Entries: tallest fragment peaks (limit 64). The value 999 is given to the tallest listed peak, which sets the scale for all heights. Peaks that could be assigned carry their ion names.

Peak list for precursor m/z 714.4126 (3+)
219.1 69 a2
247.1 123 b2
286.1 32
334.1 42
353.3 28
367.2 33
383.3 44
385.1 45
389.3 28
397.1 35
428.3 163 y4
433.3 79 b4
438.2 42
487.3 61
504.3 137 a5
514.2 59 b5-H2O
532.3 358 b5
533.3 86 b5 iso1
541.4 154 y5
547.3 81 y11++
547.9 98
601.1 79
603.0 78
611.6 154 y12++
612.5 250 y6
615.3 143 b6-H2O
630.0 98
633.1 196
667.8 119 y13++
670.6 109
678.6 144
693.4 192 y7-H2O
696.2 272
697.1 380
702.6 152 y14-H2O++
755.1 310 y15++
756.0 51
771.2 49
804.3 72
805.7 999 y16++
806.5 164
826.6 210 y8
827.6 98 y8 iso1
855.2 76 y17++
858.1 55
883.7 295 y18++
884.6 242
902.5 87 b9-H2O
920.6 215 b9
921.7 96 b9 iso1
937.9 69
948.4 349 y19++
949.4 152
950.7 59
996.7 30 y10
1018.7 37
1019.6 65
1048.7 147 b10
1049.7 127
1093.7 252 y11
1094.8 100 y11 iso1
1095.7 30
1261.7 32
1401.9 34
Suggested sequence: VFEGVTSSLKPGIDVALPIAK
Match probability: 99%
Formula: C99H165N23O29 | Theoretical neutral mass: 2140.2144 Da | Error: +0.8 ppm | Intensity explained: 64% | Backbone bonds with an ion: 13 of 20 | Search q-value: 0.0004 | From protein: Rhodanese domain-containing protein (D5086_0000205970, A0A4U5PMP3) | Residues: 98-118 | Observed mass: 2140.216 Da | Residues whose order the peaks leave open: V1-F2, G12-I13, D14-V15, P18-K21

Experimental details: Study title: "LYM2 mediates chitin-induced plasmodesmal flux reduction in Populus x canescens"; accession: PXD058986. Species sampled: Populus tremula x Populus alba. Recorded for this sample: strain: INRA 717-1B4; material: leaf; extract: chitin bead affinity pull-down, SDS-PAGE gel slice in-gel tryptic digest. Enzyme: trypsin. Run on LTQ Orbitrap Velos. Fragment masses are of low resolution, good to about 0.5 m/z.